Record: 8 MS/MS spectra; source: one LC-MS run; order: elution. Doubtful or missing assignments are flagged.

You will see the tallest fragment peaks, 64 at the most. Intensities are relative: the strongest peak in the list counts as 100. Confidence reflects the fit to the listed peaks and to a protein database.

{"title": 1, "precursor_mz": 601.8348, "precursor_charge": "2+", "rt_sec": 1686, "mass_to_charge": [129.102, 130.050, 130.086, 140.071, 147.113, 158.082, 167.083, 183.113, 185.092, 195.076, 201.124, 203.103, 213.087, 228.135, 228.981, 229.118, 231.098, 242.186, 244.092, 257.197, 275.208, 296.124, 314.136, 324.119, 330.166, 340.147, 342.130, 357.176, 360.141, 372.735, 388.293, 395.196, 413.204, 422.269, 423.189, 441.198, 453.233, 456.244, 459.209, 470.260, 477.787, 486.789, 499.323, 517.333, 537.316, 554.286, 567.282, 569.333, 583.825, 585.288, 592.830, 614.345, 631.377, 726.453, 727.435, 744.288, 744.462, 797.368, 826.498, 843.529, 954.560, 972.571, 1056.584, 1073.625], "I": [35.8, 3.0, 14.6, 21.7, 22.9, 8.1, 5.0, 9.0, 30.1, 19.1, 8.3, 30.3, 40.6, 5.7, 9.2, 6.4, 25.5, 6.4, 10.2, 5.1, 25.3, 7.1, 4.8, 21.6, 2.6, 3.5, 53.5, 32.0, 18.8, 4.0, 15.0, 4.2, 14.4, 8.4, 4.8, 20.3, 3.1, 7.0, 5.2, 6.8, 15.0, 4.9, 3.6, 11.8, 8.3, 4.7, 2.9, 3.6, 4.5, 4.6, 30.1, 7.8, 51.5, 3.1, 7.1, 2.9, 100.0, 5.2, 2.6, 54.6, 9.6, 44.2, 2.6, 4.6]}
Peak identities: no ion series assigned
Top candidate: unassigned

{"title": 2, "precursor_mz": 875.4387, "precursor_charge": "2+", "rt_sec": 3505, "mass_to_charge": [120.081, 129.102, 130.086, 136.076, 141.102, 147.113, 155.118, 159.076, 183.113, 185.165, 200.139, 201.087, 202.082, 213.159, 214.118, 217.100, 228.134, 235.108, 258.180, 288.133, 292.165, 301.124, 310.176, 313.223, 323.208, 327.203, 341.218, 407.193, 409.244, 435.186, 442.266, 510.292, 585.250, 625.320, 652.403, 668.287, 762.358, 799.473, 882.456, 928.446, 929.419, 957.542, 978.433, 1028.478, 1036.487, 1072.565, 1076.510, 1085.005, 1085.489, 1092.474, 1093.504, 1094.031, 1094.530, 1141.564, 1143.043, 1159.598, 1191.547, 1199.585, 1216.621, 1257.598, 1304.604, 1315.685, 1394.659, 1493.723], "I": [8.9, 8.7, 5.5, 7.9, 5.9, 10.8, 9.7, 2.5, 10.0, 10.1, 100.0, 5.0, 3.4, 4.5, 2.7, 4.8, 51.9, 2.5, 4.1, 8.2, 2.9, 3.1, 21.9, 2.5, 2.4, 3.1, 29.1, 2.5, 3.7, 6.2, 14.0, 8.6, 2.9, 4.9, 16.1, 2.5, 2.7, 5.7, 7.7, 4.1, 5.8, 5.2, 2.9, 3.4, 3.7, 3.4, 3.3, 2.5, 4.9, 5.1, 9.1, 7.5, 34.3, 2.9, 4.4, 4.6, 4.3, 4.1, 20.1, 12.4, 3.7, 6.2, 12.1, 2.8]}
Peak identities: no ion series assigned
Top candidate: unidentified

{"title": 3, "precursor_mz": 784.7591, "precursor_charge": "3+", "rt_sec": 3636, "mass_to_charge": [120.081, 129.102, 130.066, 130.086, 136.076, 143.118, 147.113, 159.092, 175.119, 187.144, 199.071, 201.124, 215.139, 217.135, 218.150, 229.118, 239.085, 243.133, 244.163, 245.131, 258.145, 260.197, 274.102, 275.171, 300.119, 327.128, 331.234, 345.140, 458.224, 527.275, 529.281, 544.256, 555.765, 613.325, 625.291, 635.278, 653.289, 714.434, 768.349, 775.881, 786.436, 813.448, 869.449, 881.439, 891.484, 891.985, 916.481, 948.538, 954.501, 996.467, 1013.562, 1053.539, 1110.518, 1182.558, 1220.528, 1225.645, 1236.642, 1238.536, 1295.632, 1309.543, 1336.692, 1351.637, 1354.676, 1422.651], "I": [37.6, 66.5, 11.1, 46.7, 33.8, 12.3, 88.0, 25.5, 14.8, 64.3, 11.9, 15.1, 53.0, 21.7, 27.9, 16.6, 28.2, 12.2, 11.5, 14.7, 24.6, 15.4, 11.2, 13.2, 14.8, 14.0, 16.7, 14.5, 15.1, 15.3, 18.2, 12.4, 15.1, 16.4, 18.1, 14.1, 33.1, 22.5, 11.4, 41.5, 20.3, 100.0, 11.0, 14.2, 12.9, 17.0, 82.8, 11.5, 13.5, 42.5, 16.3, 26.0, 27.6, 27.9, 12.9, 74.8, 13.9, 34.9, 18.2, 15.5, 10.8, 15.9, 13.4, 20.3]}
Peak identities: 147.113: y1 +K, 244.163: y2 +P, 529.281: y5 +PGM, 1236.642: y11, 891.484: y16^2, 345.140: b3 +DTQ, 458.224: b4 +L, 129.102: y1-H2O, 130.086: y1-NH3, 199.071: b2-H2O, 327.128: b3-H2O, 136.076: immonium Y, 891.985: y16^2 isotope
Top candidate: DTQLIYGIIVDKEVVHPGMPK
Estimated confidence: 90%
Intensity explained: 22%
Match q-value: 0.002
Specificity: one end was not made by the enzyme

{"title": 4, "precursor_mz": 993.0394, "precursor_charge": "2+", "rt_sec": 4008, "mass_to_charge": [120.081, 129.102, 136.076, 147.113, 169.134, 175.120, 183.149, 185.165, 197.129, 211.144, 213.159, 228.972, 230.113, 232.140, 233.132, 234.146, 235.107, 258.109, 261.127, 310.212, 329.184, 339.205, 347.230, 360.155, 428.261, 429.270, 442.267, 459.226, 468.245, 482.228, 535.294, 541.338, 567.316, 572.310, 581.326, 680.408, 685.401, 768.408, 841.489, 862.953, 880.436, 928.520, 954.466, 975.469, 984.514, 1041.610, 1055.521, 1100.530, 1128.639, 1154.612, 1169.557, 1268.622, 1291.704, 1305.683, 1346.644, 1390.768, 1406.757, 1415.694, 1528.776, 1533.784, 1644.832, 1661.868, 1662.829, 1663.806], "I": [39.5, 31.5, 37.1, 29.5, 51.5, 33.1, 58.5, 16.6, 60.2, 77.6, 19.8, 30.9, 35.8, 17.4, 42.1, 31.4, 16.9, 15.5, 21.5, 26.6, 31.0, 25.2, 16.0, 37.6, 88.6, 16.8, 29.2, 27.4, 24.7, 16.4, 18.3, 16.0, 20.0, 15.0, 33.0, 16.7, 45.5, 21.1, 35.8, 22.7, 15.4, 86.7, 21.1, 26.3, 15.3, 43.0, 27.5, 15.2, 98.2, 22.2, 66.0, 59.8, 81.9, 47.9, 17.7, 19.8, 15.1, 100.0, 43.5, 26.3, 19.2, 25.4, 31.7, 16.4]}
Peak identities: no ion series assigned
Top candidate: unknown

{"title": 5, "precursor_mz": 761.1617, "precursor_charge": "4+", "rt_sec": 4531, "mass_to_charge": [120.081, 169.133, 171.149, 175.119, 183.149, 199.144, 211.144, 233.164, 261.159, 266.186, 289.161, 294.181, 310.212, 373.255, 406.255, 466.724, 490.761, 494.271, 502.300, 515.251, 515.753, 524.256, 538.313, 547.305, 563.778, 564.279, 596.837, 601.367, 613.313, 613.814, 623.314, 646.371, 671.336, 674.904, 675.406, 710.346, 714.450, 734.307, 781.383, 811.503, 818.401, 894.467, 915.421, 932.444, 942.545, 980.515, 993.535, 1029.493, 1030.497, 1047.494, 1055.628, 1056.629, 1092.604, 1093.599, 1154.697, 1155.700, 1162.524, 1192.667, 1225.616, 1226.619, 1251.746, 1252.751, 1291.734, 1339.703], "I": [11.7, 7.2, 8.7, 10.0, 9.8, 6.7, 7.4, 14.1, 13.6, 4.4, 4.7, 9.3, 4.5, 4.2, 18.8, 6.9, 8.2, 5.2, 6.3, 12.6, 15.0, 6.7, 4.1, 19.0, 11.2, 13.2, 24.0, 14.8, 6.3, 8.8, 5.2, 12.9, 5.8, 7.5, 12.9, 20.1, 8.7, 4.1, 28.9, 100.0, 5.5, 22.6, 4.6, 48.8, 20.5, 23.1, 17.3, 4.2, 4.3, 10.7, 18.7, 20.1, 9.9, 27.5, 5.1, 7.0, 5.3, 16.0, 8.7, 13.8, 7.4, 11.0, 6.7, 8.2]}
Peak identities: no ion series assigned
Top candidate: not identified

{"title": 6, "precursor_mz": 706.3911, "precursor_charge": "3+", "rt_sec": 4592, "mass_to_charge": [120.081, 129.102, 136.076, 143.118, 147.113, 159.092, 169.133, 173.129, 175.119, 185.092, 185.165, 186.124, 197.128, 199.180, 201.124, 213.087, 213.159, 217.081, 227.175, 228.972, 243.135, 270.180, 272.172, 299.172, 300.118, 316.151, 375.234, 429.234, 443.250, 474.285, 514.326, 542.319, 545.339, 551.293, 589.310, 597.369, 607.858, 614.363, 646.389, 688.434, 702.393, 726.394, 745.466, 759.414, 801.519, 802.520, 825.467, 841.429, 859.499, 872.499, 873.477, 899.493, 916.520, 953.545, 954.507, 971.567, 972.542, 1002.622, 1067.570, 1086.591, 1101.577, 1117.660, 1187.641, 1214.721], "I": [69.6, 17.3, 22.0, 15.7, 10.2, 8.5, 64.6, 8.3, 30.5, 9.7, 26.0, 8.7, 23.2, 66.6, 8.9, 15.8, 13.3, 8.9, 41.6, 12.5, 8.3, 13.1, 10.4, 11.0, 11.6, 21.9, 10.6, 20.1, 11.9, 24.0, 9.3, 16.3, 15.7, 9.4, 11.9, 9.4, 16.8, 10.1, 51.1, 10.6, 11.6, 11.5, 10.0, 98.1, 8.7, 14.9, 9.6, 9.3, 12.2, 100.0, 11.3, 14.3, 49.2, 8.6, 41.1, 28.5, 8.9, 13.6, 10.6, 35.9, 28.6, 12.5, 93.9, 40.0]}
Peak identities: 175.119: y1 +R, 375.234: y3 +LS, 545.339: y5 +AV, 646.389: y6 +T, 859.499: y8 +NV, 916.520: y9 +G, 597.369: b5, 825.467: b7 +PM, 954.507: b8 +E, 1101.577: b9 +F, 551.293: b9^2, 899.493: y9-NH3, 201.124: a2, 120.081: immonium F
Top candidate: LDIRVPMEFVGNVTAVLSR selected as M+1
Estimated confidence: 98%
Intensity explained: 25%
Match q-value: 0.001

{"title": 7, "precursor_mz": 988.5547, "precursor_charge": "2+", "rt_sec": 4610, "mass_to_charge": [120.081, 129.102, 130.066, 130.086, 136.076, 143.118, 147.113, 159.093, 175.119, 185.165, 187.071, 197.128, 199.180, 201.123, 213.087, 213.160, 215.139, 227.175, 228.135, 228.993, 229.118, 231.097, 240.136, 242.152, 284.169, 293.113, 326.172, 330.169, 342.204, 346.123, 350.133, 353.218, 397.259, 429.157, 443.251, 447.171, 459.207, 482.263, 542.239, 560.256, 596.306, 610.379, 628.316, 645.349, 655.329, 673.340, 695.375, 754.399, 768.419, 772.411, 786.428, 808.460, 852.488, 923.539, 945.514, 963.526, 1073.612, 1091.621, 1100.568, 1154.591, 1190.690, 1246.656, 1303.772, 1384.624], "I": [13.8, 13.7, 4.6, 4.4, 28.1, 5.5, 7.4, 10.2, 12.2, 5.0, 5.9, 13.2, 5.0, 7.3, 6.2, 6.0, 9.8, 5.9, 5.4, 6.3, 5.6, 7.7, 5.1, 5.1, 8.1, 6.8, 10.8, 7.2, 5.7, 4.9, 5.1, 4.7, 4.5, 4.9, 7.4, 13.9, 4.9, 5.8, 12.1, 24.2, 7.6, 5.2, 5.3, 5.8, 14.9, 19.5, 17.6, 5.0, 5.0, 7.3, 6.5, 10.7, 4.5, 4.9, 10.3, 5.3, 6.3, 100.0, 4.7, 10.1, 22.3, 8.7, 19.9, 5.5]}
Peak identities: 147.113: y1 +K, 284.169: y2 +H, 397.259: y3 +I, 852.488: y7, 923.539: y8 +A, 1091.621: y10 +PA, 1190.690: y11 +V, 1303.772: y12 +L, 215.139: b2 +IT, 560.256: b5 +ETD, 673.340: b6 +I, 786.428: b7 +L, 129.102: y1-H2O, 130.086: y1-NH3, 1073.612: y10-H2O, 808.460: y15-NH3^2, 197.128: b2-H2O, 326.172: b3-H2O, 542.239: b5-H2O, 655.329: b6-H2O, 768.419: b7-H2O, 645.349: a6, 185.165: internal LV-CO, 199.180: internal IL-CO, 201.123: internal DI-CO, 213.087: internal TE-H2O, 213.160: internal LV, 227.175: internal IL, 229.118: internal DI, 231.097: internal TE, 240.136: internal PAA, 330.169: internal TDI, 342.204: internal DIL, 346.123: internal ETD, 353.218: internal PAAL, 443.251: internal TDIL, 447.171: internal TETD, 459.207: internal ETDI, 482.263: internal PAALE, 596.306: internal PAALEN
Top candidate: ITETDILVPAALENVIHK
Estimated confidence: 99%
Intensity explained: 69%
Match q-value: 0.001
Specificity: one end was not made by the enzyme

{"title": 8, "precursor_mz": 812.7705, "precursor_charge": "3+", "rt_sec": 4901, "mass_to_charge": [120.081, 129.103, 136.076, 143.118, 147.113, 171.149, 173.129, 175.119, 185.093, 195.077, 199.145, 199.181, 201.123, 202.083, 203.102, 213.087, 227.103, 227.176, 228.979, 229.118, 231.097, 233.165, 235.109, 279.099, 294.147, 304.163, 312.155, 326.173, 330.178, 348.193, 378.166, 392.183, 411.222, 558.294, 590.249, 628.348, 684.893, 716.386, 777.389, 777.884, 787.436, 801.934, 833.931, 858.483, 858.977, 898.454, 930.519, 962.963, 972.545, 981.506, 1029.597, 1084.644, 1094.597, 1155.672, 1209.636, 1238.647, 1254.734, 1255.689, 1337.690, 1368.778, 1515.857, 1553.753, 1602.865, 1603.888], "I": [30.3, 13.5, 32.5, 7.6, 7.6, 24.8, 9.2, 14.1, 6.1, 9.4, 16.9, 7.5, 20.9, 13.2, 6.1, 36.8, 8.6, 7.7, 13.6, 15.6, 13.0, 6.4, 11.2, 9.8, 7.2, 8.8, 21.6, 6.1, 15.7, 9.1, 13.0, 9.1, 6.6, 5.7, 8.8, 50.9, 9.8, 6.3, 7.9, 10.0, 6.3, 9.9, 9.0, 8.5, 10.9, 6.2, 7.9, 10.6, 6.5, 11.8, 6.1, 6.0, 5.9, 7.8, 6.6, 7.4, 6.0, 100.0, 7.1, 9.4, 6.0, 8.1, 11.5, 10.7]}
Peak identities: 175.119: y1 +R, 930.519: y7, 1029.597: y8 +V, 1255.689: y10 +PE, 628.348: y10^2, 1368.778: y11 +I, 684.893: y11^2, 1515.857: y12 +F, 1602.865: y13 +S, 801.934: y13^2, 858.483: y14^2 +I, 972.545: y16^2 +DI, 231.097: b2 +ET, 1238.647: y10-NH3, 1094.597: y18-H2O^2, 213.087: b2-H2O, 312.155: b3-H2O, 590.249: b5-H2O, 203.102: a2, 173.129: internal TV-CO, 199.181: internal II-CO, 201.123: internal TV, 227.103: internal PE, 227.176: internal II, 229.118: internal DI, 235.109: internal SF, 279.099: internal YD, 326.173: internal PEV, 348.193: internal ISF, 378.166: internal VYD, 392.183: internal YDI, 120.081: immonium F, 136.076: immonium Y, 858.977: y14^2 isotope
Top candidate: ETVYDIISFIPEVIEELEK(me)R
Estimated confidence: 45%
Other contenders: ETVYDIISFIPEVIE(me)ELEKR (15%); ETVYDIISFIPEVIEE(me)LEKR (15%); ETVYDIISFIPEVIEELE(me)KR (15%); another sequence or form (10%)
The fragments leave the site open.

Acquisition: Recorded for this sample: organism: Metallosphaera javensis; material: whole cells; treatment: none (host monoculture). Proteins were proteolysed with trypsin. Measured on Orbitrap Exploris 480 (HCD).